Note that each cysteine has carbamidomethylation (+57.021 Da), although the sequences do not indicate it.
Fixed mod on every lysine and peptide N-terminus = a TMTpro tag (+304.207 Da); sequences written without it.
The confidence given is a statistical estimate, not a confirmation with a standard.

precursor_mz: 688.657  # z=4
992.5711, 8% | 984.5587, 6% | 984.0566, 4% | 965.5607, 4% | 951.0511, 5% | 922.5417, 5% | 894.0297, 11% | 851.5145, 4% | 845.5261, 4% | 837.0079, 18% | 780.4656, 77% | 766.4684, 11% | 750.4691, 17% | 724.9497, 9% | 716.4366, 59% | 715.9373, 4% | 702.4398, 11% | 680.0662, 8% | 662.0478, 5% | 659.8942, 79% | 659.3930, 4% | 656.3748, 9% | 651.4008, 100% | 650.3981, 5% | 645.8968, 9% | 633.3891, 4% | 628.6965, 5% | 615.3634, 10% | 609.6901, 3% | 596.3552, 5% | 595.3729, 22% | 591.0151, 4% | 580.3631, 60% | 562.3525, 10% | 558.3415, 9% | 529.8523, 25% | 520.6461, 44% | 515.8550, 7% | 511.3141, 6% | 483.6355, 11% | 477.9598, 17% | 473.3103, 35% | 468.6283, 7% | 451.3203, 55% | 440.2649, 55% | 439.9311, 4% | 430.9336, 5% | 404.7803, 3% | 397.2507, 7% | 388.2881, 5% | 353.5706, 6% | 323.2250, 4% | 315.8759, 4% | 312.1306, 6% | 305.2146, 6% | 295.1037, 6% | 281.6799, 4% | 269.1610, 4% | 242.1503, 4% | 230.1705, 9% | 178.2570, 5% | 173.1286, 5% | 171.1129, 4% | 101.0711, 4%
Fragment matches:
mz,ion
451.32,y1+ +K
580.36,y2+ +E
651.40,y3+ +A
750.47,y4+ +V
851.51,y5+ +T
965.56,y7+ +GG
404.78,b2++ +KA
473.31,b3++ +H
315.88,b3+++
529.85,b4++ +I
353.57,b4+++
595.37,b5++ +M
397.25,b5+++
659.89,b6++ +E
440.26,b6+++
716.44,b7++ +I
477.96,b7+++
780.47,b8++ +Q
520.65,b8+++
837.01,b9++ +L
558.34,b9+++
894.03,b10++ +N
596.36,b10+++
922.54,b11++ +G
615.36,b11+++
951.05,b12++ +G
562.35,y2-H2O+
281.68,y2-H2O++
633.39,y3-H2O+
992.57,b13-H2O++
171.11,int(VA)
242.15,int(IQ)
101.07,immonium Q
305.21,intact tag
Candidates: {"KAHIMEIQLNGGTVAEK": "99%"}
PTMs: only the fixed ones
Molecular formula: C103[13C]21H210N26[15N]6O34S
Calculated mass: 2750.5935 Da
Intensity explained: 81%
Source protein: Large ribosomal subunit protein uL3-like (Rpl3l, E9PWZ3)
Protein positions: 177-193
Protein's organism: Mus musculus

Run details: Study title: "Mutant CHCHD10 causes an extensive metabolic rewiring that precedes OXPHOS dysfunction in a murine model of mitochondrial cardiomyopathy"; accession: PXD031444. Organism of origin: Mus musculus. Experimental condition: material: heart. The proteins had been digested by trypsin. MS2 spectra: HCD, acquired on Orbitrap Fusion Lumos.